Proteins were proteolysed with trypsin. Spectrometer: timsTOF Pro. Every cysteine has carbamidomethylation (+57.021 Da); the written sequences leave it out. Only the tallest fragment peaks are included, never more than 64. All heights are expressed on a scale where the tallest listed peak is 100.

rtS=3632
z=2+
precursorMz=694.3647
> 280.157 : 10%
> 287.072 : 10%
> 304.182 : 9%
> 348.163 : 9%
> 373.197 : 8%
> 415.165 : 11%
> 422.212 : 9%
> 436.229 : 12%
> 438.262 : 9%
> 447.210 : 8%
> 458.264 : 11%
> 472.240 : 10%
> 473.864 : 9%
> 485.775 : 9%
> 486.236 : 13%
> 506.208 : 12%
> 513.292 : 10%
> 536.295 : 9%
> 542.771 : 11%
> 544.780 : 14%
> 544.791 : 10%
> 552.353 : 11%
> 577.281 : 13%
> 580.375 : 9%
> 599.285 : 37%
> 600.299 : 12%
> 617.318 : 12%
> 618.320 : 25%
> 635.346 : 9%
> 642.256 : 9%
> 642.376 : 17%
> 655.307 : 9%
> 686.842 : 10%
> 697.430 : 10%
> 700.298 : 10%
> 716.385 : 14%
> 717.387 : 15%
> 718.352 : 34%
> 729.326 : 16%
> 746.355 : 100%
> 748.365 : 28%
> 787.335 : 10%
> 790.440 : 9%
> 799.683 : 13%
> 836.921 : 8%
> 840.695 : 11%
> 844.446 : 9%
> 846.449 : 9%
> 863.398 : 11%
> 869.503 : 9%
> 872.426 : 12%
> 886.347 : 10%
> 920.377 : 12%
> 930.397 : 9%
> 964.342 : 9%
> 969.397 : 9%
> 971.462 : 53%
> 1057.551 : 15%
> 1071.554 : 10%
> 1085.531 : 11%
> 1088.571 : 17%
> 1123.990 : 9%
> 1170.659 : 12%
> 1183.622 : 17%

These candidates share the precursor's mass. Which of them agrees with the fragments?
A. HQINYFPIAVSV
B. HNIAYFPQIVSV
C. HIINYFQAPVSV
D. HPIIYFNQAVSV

The peptide is HNIAYFPQIVSV (B). How many b and y ions match? 2 for A, 9 for B, 2 for C and 3 for D.

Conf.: 99%
Explained peaks:
| m/z | ion |
|---|---|
| 304.18 | y(3) |
| 348.16 | b(3)-NH3 |
| 422.21 | b(7)++ |
| 436.23 | b(4) |
| 486.24 | b(8)++ |
| 542.77 | b(9)++ |
| 599.29 | b(5) |
| 642.38 | y(6) |
| 729.33 | b(6)-NH3 |
| 746.36 | b(6) |
| 971.46 | b(8) |
| 1183.62 | b(10) |